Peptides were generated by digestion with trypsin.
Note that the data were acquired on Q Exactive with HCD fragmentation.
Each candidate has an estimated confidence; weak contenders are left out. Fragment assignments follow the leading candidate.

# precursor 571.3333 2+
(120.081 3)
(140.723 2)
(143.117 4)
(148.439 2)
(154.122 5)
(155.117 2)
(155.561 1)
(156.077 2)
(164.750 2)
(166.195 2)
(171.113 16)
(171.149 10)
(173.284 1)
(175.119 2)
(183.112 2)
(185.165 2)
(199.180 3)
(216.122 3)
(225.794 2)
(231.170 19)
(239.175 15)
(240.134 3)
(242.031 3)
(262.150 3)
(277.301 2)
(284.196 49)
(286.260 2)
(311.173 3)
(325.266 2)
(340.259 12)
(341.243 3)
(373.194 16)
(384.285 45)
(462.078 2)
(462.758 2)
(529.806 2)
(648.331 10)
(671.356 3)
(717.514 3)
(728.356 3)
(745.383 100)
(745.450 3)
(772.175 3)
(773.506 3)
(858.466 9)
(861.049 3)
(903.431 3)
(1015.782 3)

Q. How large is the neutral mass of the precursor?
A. M = (m/z − 1.00728) × 2 = 1140.652 Da.

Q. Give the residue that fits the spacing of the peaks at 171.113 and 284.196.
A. Observed 113.083, residue mass 113.084, matched to leucine or isoleucine (L/I).

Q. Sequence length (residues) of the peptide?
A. It has 11 residues.

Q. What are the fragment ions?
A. 143.117 (a2) | 171.113 (b2) | 175.119 (y1) | 262.150 (y2) | 284.196 (b3) | 340.259 (int LLL) | 373.194 (y7^2) | 648.331 (y6) | 728.356 (y7-17) | 745.383 (y7) | 858.466 (y8)

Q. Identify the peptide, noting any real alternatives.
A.
1. GLLLPGLSESR (99%)

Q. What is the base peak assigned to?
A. m/z 745.383: y7, the last 7 residues (PGLSESR), charge 1+.

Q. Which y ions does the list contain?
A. y1, y2, y6, y7 and y8.